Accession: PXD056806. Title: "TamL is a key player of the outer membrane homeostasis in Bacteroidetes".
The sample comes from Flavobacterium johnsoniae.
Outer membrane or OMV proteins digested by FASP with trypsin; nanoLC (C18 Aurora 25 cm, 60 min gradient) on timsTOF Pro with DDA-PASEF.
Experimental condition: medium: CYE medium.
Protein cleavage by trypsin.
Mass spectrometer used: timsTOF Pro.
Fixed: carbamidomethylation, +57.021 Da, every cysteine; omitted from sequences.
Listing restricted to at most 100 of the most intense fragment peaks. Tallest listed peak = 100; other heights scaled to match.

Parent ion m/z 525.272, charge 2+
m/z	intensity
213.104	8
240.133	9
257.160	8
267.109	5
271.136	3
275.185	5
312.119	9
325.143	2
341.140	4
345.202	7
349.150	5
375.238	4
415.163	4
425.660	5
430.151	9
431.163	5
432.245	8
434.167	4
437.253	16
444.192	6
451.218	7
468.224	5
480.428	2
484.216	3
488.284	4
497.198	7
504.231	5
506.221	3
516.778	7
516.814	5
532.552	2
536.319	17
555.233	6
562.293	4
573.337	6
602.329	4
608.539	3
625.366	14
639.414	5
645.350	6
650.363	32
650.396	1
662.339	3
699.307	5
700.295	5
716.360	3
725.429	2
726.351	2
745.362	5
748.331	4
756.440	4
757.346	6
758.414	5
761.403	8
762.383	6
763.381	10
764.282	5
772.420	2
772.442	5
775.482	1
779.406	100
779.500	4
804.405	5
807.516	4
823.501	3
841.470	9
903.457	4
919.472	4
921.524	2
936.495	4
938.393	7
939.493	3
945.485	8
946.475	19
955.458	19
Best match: NGVENVYVR 0.99
PTMs: none; Theoretical neutral mass: 1048.5302 Da; Intensity explained: 35%; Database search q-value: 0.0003; Protein: PIN domain-containing protein (Fjoh_3658, A5FDQ3); Protein positions: 295-303; Organism: Flavobacterium johnsoniae; Precursor neutral mass: 1048.529 Da
Peaks accounted for: 779.41 y6, 650.36 y5, 536.32 y4, 437.25 y3, 257.16 y2-NH3, 761.40 y6-H2O, 497.20 b5-NH3, 762.38 y6-NH3